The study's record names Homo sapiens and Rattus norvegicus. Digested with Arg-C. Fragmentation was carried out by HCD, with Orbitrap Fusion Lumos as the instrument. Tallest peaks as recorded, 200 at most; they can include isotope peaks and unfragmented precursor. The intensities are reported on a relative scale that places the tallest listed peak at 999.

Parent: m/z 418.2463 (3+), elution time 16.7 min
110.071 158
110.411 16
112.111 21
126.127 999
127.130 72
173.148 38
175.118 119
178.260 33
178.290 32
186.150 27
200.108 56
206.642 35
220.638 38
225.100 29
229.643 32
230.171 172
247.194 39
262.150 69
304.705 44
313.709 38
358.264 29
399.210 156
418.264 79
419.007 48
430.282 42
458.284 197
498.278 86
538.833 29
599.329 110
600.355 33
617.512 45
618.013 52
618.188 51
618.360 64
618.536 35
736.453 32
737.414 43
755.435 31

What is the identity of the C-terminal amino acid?
R (arginine).

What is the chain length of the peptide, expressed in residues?
8 residues long.

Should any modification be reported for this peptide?
Yes. Mods: a TMT 6/10/11-plex tag on the N-terminus and succinylation on K1.

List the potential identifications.
#1 (tmt)-K(succ)PVTVHSR (prob. 90%)

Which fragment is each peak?
175.118 y1 +R | 262.150 y2 +S | 399.210 y3 +H | 200.108 y3++ | 498.278 y4 +V | 599.329 y5 +T | 458.284 b1 +(tmt)-K(succ) | 229.643 b1++ | 430.282 a1 | 225.100 int(HS) | 110.071 imm. H | 230.171 whole tag | 126.127 reporter | 127.130 reporter

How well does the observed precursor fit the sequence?
A theoretical m/z of 418.2452 puts the error at +2.6 ppm.

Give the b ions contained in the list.
b1.

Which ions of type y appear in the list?
y1, y2, y3, y4 and y5.